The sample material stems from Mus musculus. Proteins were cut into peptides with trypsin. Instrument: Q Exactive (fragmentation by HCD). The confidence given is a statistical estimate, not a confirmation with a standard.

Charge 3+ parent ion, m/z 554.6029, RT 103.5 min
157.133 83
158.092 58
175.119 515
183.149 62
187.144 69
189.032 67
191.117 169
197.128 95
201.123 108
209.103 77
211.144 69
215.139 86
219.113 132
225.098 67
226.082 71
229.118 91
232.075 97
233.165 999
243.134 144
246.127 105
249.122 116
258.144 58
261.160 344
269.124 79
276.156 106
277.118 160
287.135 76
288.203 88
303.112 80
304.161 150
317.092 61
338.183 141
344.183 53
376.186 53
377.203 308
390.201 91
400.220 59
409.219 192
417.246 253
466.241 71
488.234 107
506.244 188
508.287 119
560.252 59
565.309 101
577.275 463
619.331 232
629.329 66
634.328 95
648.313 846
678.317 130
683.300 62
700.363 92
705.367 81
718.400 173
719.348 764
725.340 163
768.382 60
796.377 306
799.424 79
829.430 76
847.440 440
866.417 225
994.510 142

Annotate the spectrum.
175.119 = y1 +R | 304.161 = y2 +E | 417.246 = y3 +L | 577.275 = y4 +C[Carbamidomethyl] | 648.313 = y5 +A | 719.348 = y6 +A | 866.417 = y7 +F | 201.123 = b2 +LS | 338.183 = b3 +H | 409.219 = b4 +A | 508.287 = b5 +V | 565.309 = b6 +G | 725.340 = b7 +C[Carbamidomethyl] | 796.377 = b8 +A | 158.092 = y1-NH3 | 287.135 = y2-NH3 | 400.220 = y3-NH3 | 560.252 = y4-NH3 | 768.382 = a8 | 191.117 = internal AF-CO | 209.103 = internal HA | 215.139 = internal LE-CO | 219.113 = internal AF | 225.098 = internal SH | 232.075 = internal C[Carbamidomethyl]A | 243.134 = internal LE | 303.112 = internal AAC[Carbamidomethyl]

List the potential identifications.
LSHAVGC[Carbamidomethyl]AFAAC[Carbamidomethyl]LER
Confidence: 0.99
Probably mixed in: LFEVIETEK, 2+, precursor 554.30. Ions: 261.160 = b2 | 276.156 = y2 | 377.203 = y3 | 390.201 = b3 | 506.244 = y4 | 619.331 = y5 | 718.400 = y6 | 847.440 = y7 | 994.510 = y8